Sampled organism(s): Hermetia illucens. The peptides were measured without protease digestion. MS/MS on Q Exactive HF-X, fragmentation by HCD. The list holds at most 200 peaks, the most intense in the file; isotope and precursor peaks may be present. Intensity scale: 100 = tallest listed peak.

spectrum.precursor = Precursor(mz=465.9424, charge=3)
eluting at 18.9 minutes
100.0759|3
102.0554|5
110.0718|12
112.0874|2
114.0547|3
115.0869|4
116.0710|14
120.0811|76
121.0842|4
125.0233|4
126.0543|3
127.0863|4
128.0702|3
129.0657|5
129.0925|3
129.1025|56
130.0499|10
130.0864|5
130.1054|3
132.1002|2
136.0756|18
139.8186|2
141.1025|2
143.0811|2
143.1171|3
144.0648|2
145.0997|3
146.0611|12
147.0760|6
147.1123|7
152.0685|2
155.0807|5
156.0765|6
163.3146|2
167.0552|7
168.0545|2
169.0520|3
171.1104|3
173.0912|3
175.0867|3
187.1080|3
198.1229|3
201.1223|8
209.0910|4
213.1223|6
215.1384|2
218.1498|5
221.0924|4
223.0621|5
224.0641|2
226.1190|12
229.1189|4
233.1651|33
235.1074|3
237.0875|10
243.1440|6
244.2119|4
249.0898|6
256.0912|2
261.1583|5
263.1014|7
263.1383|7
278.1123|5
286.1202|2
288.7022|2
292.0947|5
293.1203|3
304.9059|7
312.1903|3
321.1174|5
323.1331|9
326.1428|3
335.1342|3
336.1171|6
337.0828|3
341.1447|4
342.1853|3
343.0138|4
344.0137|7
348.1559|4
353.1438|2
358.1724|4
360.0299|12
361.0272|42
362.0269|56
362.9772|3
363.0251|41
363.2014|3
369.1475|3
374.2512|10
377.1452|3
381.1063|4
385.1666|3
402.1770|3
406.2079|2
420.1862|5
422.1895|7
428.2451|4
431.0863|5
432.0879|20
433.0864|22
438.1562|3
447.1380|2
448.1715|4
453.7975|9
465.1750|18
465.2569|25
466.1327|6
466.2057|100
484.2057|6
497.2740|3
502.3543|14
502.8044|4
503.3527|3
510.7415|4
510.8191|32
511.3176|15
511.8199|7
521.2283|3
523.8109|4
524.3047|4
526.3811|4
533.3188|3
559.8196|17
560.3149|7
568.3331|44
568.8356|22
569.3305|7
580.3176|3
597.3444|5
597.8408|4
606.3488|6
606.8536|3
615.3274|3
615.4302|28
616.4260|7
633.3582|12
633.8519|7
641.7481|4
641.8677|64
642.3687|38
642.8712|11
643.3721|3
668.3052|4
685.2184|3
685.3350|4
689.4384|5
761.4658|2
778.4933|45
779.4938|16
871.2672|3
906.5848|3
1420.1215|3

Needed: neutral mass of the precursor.
The neutral mass is 1394.805 Da, from (m/z − 1.00728) × 3.

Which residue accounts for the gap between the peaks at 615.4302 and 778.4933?
The peaks are 163.0631 apart, matching tyrosine (Y) with residue mass 163.0633.

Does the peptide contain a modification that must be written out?
No, none to report.

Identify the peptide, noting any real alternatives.
LFDNKYLKRKA, probability 99%

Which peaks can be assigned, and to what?
112.0874 (immonium R-NH3) | 120.0811 (immonium F) | 121.0842 (immonium F isotope) | 136.0756 (immonium Y) | 201.1223 (y2-NH3) | 218.1498 (y2) | 233.1651 (a2) | 235.1074 (internal FD-CO) | 243.1440 (internal NK) | 261.1583 (b2) | 263.1014 (internal FD) | 358.1724 (b3-H2O) | 374.2512 (y3) | 377.1452 (internal FDN) | 406.2079 (internal NKY) | 428.2451 (y10 3+) | 453.7975 (y7 2+) | 510.8191 (y8 2+) | 511.3176 (y8 2+ isotope) | 511.8199 (y8 2+ 2nd isotope) | 526.3811 (internal LKRK) | 559.8196 (y9-NH3 2+) | 568.3331 (y9 2+) | 568.8356 (y9 2+ isotope) | 615.4302 (y5) | 633.3582 (y10-NH3 2+) | 641.8677 (y10 2+) | 642.3687 (y10 2+ isotope) | 642.8712 (y10 2+ 2nd isotope) | 643.3721 (y10 2+ 3rd isotope) | 761.4658 (y6-NH3) | 778.4933 (y6) | 779.4938 (y6 isotope) | 906.5848 (y7)